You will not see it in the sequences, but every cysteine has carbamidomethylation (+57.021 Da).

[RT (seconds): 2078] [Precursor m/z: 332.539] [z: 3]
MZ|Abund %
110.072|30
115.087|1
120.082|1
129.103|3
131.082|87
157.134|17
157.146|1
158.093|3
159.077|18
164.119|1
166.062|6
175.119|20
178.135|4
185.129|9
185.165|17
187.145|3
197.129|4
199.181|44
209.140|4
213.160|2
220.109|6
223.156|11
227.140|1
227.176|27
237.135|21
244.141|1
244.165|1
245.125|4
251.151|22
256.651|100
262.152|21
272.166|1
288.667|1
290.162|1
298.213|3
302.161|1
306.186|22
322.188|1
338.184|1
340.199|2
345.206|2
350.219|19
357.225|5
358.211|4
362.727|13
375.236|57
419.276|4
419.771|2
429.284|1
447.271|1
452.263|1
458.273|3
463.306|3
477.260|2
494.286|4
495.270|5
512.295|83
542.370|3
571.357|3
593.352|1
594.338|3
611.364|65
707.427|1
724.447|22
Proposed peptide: SAILVHLSR (0.99)
Modified residues: none
Explained intensity: 92%
Protein: Glutamine amidotransferase-like class 1 domain-containing protein 3, mitochondrial (GATD3, P0DPI2)
Precursor neutral mass: 994.595 Da
Ion assignments:
110.072 H immonium
131.082 a2
157.134 int(AI-28)
158.093 y1-17
159.077 b2
175.119 y1
185.129 int(AI)
185.165 int(LV-28)
199.181 int(IL-28)
209.140 int(VH-28)
213.160 int(LV)
223.156 int(HL-28)
227.176 int(IL)
237.135 int(VH)
244.141 y2-18
244.165 a3
245.125 y2-17
251.151 int(HL)
256.651 y4^2
262.152 y2
298.213 int(AIL)
306.186 y5^2
338.184 int(HLS)
350.219 int(LVH)
357.225 y3-18
358.211 y3-17
362.727 y6^2
375.236 y3
463.306 int(ILVH)
494.286 y4-18
495.270 y4-17
512.295 y4
593.352 y5-18
594.338 y5-17
611.364 y5
707.427 y6-17
724.447 y6

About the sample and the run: Origin (species): Homo sapiens. Fragmentation used: HCD.